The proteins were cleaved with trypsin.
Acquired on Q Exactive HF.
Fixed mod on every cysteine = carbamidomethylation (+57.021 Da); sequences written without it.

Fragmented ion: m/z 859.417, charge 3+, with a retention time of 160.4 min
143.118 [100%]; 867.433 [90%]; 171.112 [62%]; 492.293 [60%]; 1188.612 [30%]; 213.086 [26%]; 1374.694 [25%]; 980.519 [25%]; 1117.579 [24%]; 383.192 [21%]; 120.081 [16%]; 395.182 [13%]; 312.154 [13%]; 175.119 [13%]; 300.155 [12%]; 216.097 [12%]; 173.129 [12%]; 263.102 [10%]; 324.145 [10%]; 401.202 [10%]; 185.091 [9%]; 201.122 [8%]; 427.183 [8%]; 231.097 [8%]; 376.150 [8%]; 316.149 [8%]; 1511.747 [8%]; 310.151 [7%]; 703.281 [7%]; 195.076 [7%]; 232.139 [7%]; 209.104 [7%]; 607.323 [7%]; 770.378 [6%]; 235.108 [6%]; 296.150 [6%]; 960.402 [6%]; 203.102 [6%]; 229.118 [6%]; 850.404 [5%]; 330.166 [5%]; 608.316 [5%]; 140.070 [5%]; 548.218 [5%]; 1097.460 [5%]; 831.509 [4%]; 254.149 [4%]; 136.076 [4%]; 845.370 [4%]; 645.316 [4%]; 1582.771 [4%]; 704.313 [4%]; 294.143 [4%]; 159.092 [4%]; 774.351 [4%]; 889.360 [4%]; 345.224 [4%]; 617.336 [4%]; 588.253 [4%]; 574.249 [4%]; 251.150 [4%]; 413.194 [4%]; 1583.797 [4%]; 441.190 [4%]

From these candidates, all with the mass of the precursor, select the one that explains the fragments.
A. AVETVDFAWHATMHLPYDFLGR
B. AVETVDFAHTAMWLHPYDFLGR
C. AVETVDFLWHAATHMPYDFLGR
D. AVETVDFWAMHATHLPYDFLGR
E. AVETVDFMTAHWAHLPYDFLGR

Option E.

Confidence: firm
Peak labels: 120.081 imm. F | 136.076 imm. Y | 143.118 a2 | 159.092 imm. W | 171.112 b2 | 173.129 int. TV-CO | 175.119 y1 | 201.122 int. TV | 203.102 int. ET-CO | 209.104 int. AH | 213.086 int. ET-H2O | 229.118 int. VE | 231.097 int. ET | 232.139 y2 | 235.108 int. DF-CO | 251.150 int. HL | 263.102 int. DF | 296.150 int. HW-CO | 300.155 b3 | 310.151 int. TAH | 312.154 int. VET-H2O | 316.149 int. TVD | 324.145 int. HW | 330.166 int. VET | 345.224 y3 | 376.150 int. PYD | 383.192 b4-H2O | 395.182 int. AHW | 401.202 b4 | 441.190 int. MTAH | 492.293 y4 | 607.323 y5 | 770.378 y6 | 850.404 y7-NH3 | 867.433 y7 | 980.519 y8 | 1117.579 y9 | 1188.612 y10 | 1374.694 y11 | 1511.747 y12 | 1582.771 y13